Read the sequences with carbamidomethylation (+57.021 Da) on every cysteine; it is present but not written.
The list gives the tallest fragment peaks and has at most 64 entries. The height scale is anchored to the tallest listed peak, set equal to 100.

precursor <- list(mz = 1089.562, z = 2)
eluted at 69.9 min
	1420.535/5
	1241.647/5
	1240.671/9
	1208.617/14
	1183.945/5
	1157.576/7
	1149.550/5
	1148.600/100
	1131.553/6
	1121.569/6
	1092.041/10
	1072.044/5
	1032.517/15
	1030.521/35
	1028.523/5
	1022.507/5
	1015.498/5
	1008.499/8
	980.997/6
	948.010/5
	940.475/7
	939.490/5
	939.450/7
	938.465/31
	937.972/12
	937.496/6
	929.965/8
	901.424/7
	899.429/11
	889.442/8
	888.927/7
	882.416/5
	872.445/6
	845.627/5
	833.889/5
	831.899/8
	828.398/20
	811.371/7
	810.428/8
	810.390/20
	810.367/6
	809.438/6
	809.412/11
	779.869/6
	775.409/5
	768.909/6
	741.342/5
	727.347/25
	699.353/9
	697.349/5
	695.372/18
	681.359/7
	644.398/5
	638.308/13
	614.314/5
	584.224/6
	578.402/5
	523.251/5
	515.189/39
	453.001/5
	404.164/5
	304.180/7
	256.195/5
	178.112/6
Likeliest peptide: YLLQYQEPIPCEQLVTAL
Probability: 80%
Measured neutral mass: 2177.109 Da
Ion assignments: 644.398: y6, 1030.521: y9, 1240.671: y11, 681.359: b5, 809.412: b6, 938.465: b7, 1148.600: b9, 1131.553: b9-NH3, 515.189: int(PCEQ), 727.347: int(PCEQLV)

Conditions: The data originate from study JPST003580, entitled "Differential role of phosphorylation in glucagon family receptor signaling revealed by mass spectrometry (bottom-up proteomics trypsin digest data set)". The analysed material came from Homo sapiens. The study asks which C-terminal tail residues of glucagon-family class B1 GPCRs (GCGR, GIPR, GLP-1R) become phosphorylated after agonist stimulation. In this bottom-up dataset, HEK293-derived cells transiently expressing FLAG-tagged GCGR or GIPR were stimulated for 10 min with 1 µM native peptide agonist or DMSO vehicle. In a further GCGR experiment, cells were treated with a biotinylated agonist or antagonist and the receptor was enriched on streptavidin. Receptors were immunoprecipitated or enriched and digested with trypsin for phosphopeptide quantification. Experimental condition: strain: FreeStyle 293-F; material: cells; treatment: glucagon (1-29); dose: 1 µM; time: 10 min. The digest was prepared with trypsin.